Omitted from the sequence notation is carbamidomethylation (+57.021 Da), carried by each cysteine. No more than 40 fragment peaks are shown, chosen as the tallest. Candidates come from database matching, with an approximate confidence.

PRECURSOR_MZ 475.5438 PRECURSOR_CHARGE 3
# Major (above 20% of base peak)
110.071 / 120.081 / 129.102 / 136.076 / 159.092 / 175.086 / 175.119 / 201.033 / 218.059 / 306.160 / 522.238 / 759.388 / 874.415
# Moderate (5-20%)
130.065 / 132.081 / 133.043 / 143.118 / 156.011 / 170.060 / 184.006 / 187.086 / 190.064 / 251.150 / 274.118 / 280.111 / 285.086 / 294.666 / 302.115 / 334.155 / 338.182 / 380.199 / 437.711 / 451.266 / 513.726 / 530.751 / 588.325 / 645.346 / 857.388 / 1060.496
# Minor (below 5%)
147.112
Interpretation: GCFWDNGHLYR
Confidence in the match: 0.99
Lower-ranked matches: -
Modified residues: only the fixed ones | Formula: C64H85N19O17S | Protein match: Phosphoinositide-3-kinase-interacting protein 1 (PIK3IP1, Q96FE7) | Position in protein: 24-34 | Taxon: Homo sapiens | Observed mass: 1423.610 Da | Order taken from the database: G1-C2
Annotation: 175.119: y(1) +R, 338.182: y(2) +Y, 451.266: y(3) +L, 588.325: y(4) +H, 294.666: y(4)++, 645.346: y(5) +G, 759.388: y(6) +N, 380.199: y(6)++, 874.415: y(7) +D, 437.711: y(7)++, 1060.496: y(8) +W, 530.751: y(8)++, 218.059: b(2) +GC, 857.388: y(7)-NH3, 522.238: y(8)-NH3++, 190.064: a(2), 251.150: int(HL), 274.118: int(WD-CO), 302.115: int(WD), 306.160: int(FW-CO), 334.155: int(FW), 110.071: immonium H, 120.081: immonium F, 133.043: immonium C(cam), 136.076: immonium Y, 159.092: immonium W

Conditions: The sample derives from Homo sapiens. Recorded for this sample: material: urine; clinical group: healthy; extract: protein fraction (ultrafiltration retentate, digested); fraction: fraction 7-9; method: LC-MS/MS, Q Exactive. Fragmentation mode: HCD.